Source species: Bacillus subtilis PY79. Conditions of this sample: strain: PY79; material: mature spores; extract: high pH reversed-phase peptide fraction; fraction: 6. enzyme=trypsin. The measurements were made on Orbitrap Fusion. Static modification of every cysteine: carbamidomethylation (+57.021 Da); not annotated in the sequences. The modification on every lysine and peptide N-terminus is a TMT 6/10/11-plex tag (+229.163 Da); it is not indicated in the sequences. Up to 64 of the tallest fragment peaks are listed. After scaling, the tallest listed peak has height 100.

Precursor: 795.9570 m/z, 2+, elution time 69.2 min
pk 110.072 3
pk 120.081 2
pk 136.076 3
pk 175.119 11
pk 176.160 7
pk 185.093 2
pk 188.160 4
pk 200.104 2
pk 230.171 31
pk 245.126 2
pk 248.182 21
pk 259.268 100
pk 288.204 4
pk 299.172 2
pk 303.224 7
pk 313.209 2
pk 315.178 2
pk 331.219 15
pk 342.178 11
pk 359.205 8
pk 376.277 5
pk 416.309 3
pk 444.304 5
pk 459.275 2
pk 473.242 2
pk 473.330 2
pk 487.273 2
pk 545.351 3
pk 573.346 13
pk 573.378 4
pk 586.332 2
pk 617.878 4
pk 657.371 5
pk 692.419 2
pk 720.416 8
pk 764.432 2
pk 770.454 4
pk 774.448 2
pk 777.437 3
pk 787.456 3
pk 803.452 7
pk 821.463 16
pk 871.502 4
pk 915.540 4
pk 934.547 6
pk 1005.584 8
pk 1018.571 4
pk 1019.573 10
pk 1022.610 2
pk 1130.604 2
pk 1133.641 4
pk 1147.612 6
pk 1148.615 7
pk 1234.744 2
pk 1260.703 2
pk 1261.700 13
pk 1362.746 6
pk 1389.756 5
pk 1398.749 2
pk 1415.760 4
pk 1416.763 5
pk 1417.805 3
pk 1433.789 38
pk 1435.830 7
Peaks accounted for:
175.119: y(1) +R
359.205: y(3) +PS
586.332: y(5) +QV
657.371: y(6) +A
770.454: y(7) +I
871.502: y(8) +T
1018.571: y(9) +F
1147.612: y(10) +E
1260.703: y(11) +I
331.219: b(1) +T
444.304: b(2) +I
573.346: b(3) +E
720.416: b(4) +F
821.463: b(5) +T
934.547: b(6) +I
1005.584: b(7) +A
1133.641: b(8) +Q
245.126: y(2)-17
342.178: y(3)-17
803.452: b(5)-18
303.224: a(1)
416.309: a(2)
545.351: a(3)
692.419: a(4)
299.172: int AQV
120.081: imm F
230.171: tag ion
1148.615: y(10) isotope
ID: TIEFTIAQVPSR
Reliability: 0.99
Modifications: only the fixed ones | Formula: C69[13C]4H120N17[15N]O21 | Theoretical neutral mass: 1589.8980 Da | Precursor error: +0.9 ppm | Matched intensity: 41% | Backbone bonds with an ion: 10 of 11 | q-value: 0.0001 | Precursor neutral mass: 1589.899 Da